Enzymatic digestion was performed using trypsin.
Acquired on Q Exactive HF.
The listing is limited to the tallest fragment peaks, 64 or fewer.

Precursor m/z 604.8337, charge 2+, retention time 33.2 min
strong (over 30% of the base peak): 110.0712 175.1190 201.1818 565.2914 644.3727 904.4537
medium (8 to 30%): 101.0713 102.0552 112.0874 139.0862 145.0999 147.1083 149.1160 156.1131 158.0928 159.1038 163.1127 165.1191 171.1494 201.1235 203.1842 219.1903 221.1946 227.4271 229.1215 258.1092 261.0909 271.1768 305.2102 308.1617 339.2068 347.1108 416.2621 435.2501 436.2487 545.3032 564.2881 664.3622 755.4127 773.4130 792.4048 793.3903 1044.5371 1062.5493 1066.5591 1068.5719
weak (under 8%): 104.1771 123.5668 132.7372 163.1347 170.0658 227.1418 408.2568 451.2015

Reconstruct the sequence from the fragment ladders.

Precursor neutral mass is 1207.653 Da (m/z 604.8337, charge state 2+).

Reading the y ions from the C-terminus, with water plus a proton (19.018) as the start:
y1 175.1190: +156.1012 = R
y3 416.2621: +241.1431 = a gap, perhaps L/I + Q
y4 545.3032: +129.0411 = E
y5 644.3727: +99.0695 = V
y6 773.4130: +129.0403 = E
MH+ exceeds the last y ion by 435.25, corresponding to M with the terminal +304.21

The b ladder begins at 1.007 (a proton) and is read from the N-terminus:
b1 436.2487: +435.2414 = M with the terminal +304.21
b2 565.2914: +129.0427 = E
b3 664.3622: +99.0708 = V

The steps fix (itraq8)-MEVE<241.1431>R, where a mass stands for residues that they leave open.

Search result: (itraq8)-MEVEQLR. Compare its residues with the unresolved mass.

241.1431 = QL (calculated 241.143)
Its calculated mass is 1207.654 Da, and the precursor gives 1207.653.

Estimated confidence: highly likely
Fragment assignments: 175.1190 = y1 +R; 416.2621 = y3 +QL; 545.3032 = y4 +E; 644.3727 = y5 +V; 773.4130 = y6 +E; 436.2487 = b1 +(itraq8)-M; 565.2914 = b2 +E; 664.3622 = b3 +V; 158.0928 = y1-17; 271.1768 = y2-17; 755.4127 = y6-18; 408.2568 = a1; 258.1092 = int EQ; 101.0713 = imm. Q; 102.0552 = imm. E; 112.0874 = imm. R-17; 305.2102 = tag ion